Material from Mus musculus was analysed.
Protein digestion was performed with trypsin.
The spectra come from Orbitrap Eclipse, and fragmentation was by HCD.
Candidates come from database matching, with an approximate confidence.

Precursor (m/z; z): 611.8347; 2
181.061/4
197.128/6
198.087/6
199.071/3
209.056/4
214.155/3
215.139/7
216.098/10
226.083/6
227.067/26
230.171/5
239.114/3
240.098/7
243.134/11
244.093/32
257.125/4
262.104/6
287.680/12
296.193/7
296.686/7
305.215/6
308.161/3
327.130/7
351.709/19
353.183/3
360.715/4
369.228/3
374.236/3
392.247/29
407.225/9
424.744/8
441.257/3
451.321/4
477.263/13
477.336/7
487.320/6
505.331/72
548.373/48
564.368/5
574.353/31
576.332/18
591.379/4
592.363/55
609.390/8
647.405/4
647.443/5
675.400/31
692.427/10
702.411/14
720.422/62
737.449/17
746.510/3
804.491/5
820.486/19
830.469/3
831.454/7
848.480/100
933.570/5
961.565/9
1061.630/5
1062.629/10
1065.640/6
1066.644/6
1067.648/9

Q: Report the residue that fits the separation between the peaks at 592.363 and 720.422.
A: The step is 128.059; glutamine (Q) has residue mass 128.059 and matches it.

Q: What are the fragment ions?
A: 198.087 int. SQ-18 | 215.139 int. IE-28 | 216.098 int. SQ | 243.134 int. IE | 244.093 y(2)-18 | 257.125 int. QQ | 262.104 y(2) | 305.215 intact tag | 392.247 b(1) | 477.336 a(2) | 487.320 b(2)-18 | 505.331 b(2) | 564.368 a(3) | 574.353 b(3)-18 | 592.363 b(3) | 692.427 a(4) | 702.411 b(4)-18 | 720.422 b(4) | 820.486 a(5) | 830.469 b(5)-18 | 831.454 b(5)-17 | 848.480 b(5) | 933.570 a(6) | 961.565 b(6)

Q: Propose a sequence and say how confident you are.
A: [+304.2071]-SLSQQIEN (99%)

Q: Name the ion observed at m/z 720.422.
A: m/z 720.422 represents b(4), namely the first 4 residues (SLSQ), charge 1+.

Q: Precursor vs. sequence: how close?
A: From the calculated m/z, 611.8336, an error of +1.9 ppm follows.